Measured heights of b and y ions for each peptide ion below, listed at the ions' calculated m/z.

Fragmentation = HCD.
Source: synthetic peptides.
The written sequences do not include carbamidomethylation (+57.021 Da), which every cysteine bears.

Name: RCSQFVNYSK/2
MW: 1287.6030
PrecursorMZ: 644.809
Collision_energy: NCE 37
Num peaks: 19
147.113 33 y1+
234.145 61 y2+
317.139 3 b2+
340.153 8 b5++
379.198 4 y6++
389.687 3 b6++
397.208 20 y3+
404.171 5 b3+
446.708 2 b7++
511.251 13 y4+
528.240 6 b8++
532.230 52 b4+
610.320 3 y5+
679.298 89 b5+
757.388 2 y6+
778.366 54 b6+
892.409 100 b7+
1055.473 11 b8+
1142.505 7 b9+

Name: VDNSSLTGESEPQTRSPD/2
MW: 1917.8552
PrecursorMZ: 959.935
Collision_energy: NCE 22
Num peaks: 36
215.103 2 b2+
231.098 30 y2+
318.130 13 y3+
329.146 4 b3+
416.178 6 b4+
474.231 14 y4+
503.210 5 b5+
575.278 14 y5+
616.294 11 b6+
703.337 3 y6+
708.834 1 y13++
717.341 9 b7+
752.350 2 y14++
774.363 3 b8+
795.866 3 y15++
800.390 100 y7+
801.374 22 b15++
844.890 21 b16++
852.887 9 y16++
893.416 5 b17++
903.405 13 b9+
910.401 2 y17++
929.432 16 y8+
990.437 6 b10+
1016.464 33 y9+
1119.480 24 b11+
1145.507 8 y10+
1202.528 37 y11+
1303.576 31 y12+
1344.591 3 b13+
1416.660 7 y13+
1445.639 2 b14+
1503.692 6 y14+
1590.724 2 y15+
1601.740 4 b15+
1688.772 9 b16+

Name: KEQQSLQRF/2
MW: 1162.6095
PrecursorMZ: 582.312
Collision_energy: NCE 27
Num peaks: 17
166.086 3 y1+
258.145 11 b2+
322.187 15 y2+
386.203 12 b3+
450.246 19 y3+
453.743 6 y7++
499.773 36 b8++
514.262 6 b4+
518.265 4 y8++
563.330 15 y4+
601.294 5 b5+
650.362 51 y5+
714.378 8 b6+
778.421 42 y6+
842.437 6 b7+
906.479 87 y7+
1035.522 100 y8+

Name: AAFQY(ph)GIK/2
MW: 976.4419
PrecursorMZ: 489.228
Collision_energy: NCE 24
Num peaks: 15
143.081 19 b2+
147.113 5 y1+
260.197 1 y2+
290.150 5 b3+
317.218 4 y3+
344.657 1 y5++
418.191 100 y6++
453.710 18 y7++
560.248 22 y4+
661.238 2 b5+
688.307 23 y5+
718.260 1 b6+
831.344 2 b7+
835.375 53 y6+
906.412 6 y7+